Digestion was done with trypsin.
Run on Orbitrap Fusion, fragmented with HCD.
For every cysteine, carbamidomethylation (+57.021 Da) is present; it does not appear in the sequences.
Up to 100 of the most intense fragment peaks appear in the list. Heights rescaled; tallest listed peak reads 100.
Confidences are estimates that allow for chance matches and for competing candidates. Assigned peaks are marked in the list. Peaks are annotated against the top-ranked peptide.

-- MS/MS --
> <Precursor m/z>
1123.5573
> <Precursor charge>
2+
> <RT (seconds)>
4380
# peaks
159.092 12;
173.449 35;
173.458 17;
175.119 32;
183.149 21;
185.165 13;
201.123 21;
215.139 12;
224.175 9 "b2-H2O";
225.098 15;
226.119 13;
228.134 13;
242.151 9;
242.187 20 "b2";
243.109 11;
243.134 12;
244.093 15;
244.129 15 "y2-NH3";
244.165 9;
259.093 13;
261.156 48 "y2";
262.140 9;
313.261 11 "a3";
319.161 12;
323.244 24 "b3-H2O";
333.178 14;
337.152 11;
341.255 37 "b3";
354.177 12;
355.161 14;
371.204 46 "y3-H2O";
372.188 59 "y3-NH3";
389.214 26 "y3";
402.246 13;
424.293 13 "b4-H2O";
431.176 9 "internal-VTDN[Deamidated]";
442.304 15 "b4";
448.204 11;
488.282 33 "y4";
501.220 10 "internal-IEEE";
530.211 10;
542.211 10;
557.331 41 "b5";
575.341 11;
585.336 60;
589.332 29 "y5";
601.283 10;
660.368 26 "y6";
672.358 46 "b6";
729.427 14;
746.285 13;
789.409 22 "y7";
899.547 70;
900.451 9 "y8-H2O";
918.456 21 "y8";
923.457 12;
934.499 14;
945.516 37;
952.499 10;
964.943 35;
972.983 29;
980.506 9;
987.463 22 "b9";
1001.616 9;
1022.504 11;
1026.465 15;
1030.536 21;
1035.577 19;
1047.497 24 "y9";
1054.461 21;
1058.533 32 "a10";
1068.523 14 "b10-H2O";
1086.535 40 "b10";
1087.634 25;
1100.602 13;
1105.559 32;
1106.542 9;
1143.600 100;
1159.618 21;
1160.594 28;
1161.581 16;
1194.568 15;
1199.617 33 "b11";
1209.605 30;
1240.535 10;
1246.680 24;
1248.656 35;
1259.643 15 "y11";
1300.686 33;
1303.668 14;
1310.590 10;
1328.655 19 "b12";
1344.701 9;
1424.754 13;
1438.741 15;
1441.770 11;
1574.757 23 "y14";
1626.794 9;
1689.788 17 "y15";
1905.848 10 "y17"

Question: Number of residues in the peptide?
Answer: Residue count: 20.

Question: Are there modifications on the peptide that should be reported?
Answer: Yes. To be listed: deamidation on N6.

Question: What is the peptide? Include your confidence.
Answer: KLVTDN[Deamidated]GEEVIEEEATVQNK - firm

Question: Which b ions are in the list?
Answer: b2, b3, b4, b5, b6, b9, b10, b11 and b12.

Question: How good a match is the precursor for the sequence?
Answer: The theoretical value, m/z 1123.5554, yields a relative error of +1.7 ppm.